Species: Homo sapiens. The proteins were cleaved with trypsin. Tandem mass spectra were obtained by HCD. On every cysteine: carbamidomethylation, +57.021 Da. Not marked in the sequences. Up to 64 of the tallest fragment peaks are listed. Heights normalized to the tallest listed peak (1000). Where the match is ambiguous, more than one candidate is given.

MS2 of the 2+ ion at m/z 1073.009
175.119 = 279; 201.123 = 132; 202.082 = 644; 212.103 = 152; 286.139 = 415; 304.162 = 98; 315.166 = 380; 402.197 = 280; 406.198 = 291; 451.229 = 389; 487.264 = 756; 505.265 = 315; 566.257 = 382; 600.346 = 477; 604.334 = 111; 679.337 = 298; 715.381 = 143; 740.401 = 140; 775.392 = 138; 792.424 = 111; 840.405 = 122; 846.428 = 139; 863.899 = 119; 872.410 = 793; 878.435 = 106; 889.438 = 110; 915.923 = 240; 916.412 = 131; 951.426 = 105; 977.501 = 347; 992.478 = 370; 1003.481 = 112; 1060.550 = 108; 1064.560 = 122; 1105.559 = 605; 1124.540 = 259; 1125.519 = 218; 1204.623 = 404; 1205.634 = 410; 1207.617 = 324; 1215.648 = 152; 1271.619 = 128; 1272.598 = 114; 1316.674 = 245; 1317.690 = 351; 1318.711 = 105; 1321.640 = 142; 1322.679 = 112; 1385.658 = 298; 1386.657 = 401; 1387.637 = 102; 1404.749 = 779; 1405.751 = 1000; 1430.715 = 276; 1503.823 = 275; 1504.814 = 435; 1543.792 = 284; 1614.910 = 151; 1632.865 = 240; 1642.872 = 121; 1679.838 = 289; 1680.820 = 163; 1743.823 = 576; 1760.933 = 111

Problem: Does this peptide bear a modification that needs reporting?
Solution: Yes - oxidation on M10.

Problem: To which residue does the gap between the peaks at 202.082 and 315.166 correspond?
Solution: They sit 113.084 apart, and that matches leucine or isoleucine (L/I) (residue mass 113.084).

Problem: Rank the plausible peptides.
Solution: SNISPNFNFM[Oxidation]GQLLDFER
P(correct): 99%

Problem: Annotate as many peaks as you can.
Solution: y1 175.119; b2 202.082; y2 304.162; b3 315.166; b4 402.197; y3 451.229; y4 566.257; y5 679.337; y6-NH3 775.392; y6 792.424; y14-NH3(2+) 863.899; y14(2+) 872.410; y15(2+) 915.923; y8 977.501; y9 1124.540; y10-CH4SO 1207.617; y10 1271.619; y11 1385.658; y11 M+1 1386.657; y14 1743.823

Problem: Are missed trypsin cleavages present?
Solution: No.

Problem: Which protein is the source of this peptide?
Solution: Dual specificity protein phosphatase 9 (DUSP9, Q99956), residues 325 to 342; it is shared, with other genes numbering 2.

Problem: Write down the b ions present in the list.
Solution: b2, b3 and b4.

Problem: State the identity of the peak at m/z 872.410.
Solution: m/z 872.410, ion y14(2+), the last 14 residues (PNFNFMGQLLDFER), charge 2+.